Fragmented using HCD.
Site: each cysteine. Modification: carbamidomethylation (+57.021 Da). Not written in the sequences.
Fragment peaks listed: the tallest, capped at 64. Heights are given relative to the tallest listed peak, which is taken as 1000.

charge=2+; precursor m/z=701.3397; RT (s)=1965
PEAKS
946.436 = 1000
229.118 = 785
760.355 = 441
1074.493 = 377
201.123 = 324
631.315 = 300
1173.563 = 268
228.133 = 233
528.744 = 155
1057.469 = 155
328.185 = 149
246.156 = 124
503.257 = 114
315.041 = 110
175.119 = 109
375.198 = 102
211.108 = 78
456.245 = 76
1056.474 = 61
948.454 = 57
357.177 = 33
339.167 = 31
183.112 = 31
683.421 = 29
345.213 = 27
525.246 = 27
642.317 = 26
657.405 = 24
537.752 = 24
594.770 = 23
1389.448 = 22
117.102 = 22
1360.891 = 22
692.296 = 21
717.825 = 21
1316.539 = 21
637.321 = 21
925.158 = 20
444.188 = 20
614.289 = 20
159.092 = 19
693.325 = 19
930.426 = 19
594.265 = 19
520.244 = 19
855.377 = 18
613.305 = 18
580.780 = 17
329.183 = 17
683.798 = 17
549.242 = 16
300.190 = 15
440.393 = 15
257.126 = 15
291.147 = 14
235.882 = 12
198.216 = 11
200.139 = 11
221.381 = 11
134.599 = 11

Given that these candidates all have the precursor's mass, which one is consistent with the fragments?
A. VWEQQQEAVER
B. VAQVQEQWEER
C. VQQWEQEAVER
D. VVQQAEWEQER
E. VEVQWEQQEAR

Option: E; peptide: VEVQWEQQEAR. Ion types: b and y; matched: 1 for A, 1 for B, 2 for C, 1 for D and 14 for E.

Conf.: 0.99
What each peak is: W immonium = 159.092, y1+ = 175.119, int. VQ-CO = 200.139, a2+ = 201.123, b2-H2O+ = 211.108, int. VQ = 228.133, b2+ = 229.118, y2+ = 246.156, int. QQ = 257.126, a3+ = 300.190, b3+ = 328.185, int. EVQ-H2O = 339.167, int. EVQ = 357.177, y3+ = 375.198, int. QWE = 444.188, b4+ = 456.245, y4+ = 503.257, y8-H2O++ = 528.744, y8++ = 537.752, y5-H2O+ = 613.305, y5-NH3+ = 614.289, y5+ = 631.315, b5+ = 642.317, y6+ = 760.355, y7+ = 946.436, y8-H2O+ = 1056.474, y8-NH3+ = 1057.469, y8+ = 1074.493, y9+ = 1173.563